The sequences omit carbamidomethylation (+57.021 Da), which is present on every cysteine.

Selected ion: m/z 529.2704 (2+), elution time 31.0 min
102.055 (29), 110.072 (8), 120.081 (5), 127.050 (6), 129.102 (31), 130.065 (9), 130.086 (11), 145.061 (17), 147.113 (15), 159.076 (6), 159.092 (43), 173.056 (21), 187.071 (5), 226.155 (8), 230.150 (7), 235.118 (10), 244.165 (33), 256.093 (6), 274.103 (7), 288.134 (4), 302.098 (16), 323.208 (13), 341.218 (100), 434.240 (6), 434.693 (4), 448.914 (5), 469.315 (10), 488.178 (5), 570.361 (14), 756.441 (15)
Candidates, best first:
1) N(+0.98)GEWTKPPK (prob. 98%)
Modifications: deamidation on N1
Chemical formula: C48H72N12O15
Theoretical neutral mass: 1056.5240 Da
Explained intensity: 88%
Bond coverage: 7 of 8
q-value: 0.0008
Neutral mass: 1056.526 Da
Residues whose order the peaks leave open: N1-G2
Assignments: 147.113 (y1), 244.165 (y2), 341.218 (y3), 469.315 (y4), 570.361 (y5), 756.441 (y6), 173.056 (b2), 302.098 (b3), 488.178 (b4), 129.102 (y1-H2O), 130.086 (y1-NH3), 226.155 (y2-H2O), 323.208 (y3-H2O), 434.240 (y7-H2O++), 145.061 (a2), 274.103 (a3), 159.076 (int(GE-CO)), 187.071 (int(GE)), 230.150 (int(TK)), 288.134 (int(WT)), 102.055 (imm E), 159.092 (imm W)

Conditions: organism=Equus caballus. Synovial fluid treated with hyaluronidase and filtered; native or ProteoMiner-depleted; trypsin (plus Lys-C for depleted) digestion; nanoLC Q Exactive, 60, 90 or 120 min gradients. Digest: trypsin. Instrument of acquisition: Q Exactive.